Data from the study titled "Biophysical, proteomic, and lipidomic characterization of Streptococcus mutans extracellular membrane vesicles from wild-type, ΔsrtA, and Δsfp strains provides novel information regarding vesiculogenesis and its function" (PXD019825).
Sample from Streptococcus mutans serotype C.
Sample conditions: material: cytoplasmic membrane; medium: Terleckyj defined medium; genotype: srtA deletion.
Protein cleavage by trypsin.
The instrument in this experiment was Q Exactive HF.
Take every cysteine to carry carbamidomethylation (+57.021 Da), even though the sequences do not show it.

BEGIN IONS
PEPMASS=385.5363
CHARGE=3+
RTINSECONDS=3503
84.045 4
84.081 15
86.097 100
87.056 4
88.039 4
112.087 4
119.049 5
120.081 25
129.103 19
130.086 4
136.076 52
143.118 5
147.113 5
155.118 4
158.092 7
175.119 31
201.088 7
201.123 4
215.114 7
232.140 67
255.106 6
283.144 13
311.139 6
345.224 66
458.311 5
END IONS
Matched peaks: 175.119 -> y1 +R; 232.140 -> y2 +G; 345.224 -> y3 +L; 458.311 -> y4 +I; 311.139 -> b2 +YF; 158.092 -> y1-17; 215.114 -> y2-17; 283.144 -> a2; 86.097 -> imm L/I; 87.056 -> imm N; 112.087 -> imm R-17; 120.081 -> imm F; 136.076 -> imm Y
Match: YFNGTNILGR, almost certain, 99%
PTMs: none; Matched intensity: 83%; Backbone bonds with an ion: 5 of 9; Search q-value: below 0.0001; Measured neutral mass: 1153.587 Da; Residues whose order the peaks leave open: Y1-F2, N3-N6